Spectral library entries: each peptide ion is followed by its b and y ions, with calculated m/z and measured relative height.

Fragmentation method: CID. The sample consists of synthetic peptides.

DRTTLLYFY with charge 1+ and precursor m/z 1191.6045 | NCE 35
587.315|10 = b5
700.399|30 = b6
863.462|60 = b7
1010.531|100 = b8
1076.578|999 = y8

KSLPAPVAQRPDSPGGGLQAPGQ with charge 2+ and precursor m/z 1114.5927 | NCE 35
372.188|34 = y4
497.308|34 = b5
500.246|11 = y5
668.834|135 = y14^2
693.429|34 = b7
764.466|90 = b8
784.395|22 = y9
864.973|45 = b18^2
866.442|90 = y18^2
881.448|168 = y10
892.525|45 = b9
929.003|112 = b19^2
950.487|505 = y20^2
964.521|618 = b20^2
968.480|494 = y11
1007.029|67 = y21^2
1013.047|56 = b21^2
1041.558|168 = b22^2
1048.626|146 = b10
1050.545|135 = y22^2
1180.559|101 = y13
1260.706|999 = b12
1336.660|79 = y14
1347.738|101 = b13
1464.719|34 = y15
1501.812|34 = b15
1535.756|123 = y16
1558.834|22 = b16
1615.855|22 = b17
1728.939|67 = b18
1731.877|168 = y18
1802.914|22 = y19
1856.998|56 = b19
1899.967|67 = y20
1928.035|56 = b20

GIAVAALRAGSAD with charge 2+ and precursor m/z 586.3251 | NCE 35
171.113|33 = b2
205.082|100 = y2
242.150|166 = b3
292.114|216 = y3
341.218|166 = b4
349.135|133 = y4
412.255|233 = b5
416.220|33 = y9^2
420.173|716 = y5
440.772|100 = b10^2
465.754|117 = y10^2
483.293|383 = b6
484.288|350 = b11^2
501.272|166 = y11^2
519.806|999 = b12^2
557.814|100 = y12^2
576.274|533 = y6
596.377|200 = b7
689.358|549 = y7
752.478|899 = b8
760.395|716 = y8
823.515|316 = b9
831.432|782 = y9
880.536|816 = b10
930.500|117 = y10
967.568|316 = b11
1001.537|83 = y11
1038.605|17 = b12

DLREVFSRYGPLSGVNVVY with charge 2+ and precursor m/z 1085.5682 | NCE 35
385.219|60 = b3
494.261|20 = y4
514.262|80 = b4
612.312|20 = b10^2
613.330|90 = b5
650.351|30 = y6
660.838|10 = b11^2
662.356|10 = y12^2
705.872|30 = y13^2
717.380|30 = b12^2
737.383|30 = y7
760.399|140 = b6
779.407|20 = y14^2
789.407|160 = b14^2
828.941|20 = y15^2
838.941|390 = b15^2
847.431|250 = b7
850.467|20 = y8
893.462|20 = y16^2
895.963|559 = b16^2
945.497|549 = b17^2
947.520|210 = y9
971.513|370 = y17^2
995.031|939 = b18^2
1003.532|460 = b8
1004.541|999 = y10
1028.055|60 = y18^2
1166.595|40 = b9
1167.604|90 = y11
1223.617|50 = b10
1323.706|90 = y12
1410.738|140 = y13
1433.754|20 = b12
1557.806|120 = y14
1656.874|170 = y15
1785.917|160 = y16

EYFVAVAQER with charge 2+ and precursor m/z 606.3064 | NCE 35
293.113|68 = b2
304.162|82 = y2
432.220|260 = y3
440.182|123 = b3
460.253|55 = y8^2
503.257|999 = y4
539.250|164 = b4
541.785|14 = y9^2
602.326|41 = y5
610.287|14 = b5
673.363|712 = y6
709.356|246 = b6
772.431|287 = y7
780.393|123 = b7
908.451|41 = b8
919.500|178 = y8
1037.494|55 = b9

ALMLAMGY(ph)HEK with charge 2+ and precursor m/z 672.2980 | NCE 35
276.155|70 = y2
316.169|300 = b3
357.136|100 = y5^2
413.214|180 = y3
422.657|70 = y6^2
429.253|160 = b4
458.175|120 = y7^2
500.290|320 = b5
514.717|380 = y8^2
534.724|60 = b9^2
580.237|929 = y9^2
599.245|90 = b10^2
631.331|330 = b6
636.779|270 = y10^2
656.244|370 = y4
688.352|50 = b7
713.265|949 = y5
844.306|969 = y6
915.343|999 = y7
931.382|50 = b8
1028.427|330 = y8
1068.441|80 = b9
1159.468|120 = y9
1197.483|360 = b10

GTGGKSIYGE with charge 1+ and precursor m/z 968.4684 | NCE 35
368.145|20 = y3
401.214|150 = b5
488.246|80 = b6
568.261|20 = y5
601.330|500 = b7
696.356|70 = y6
753.378|80 = y7
764.394|999 = b8
810.399|290 = y8
821.415|300 = b9
911.447|40 = y9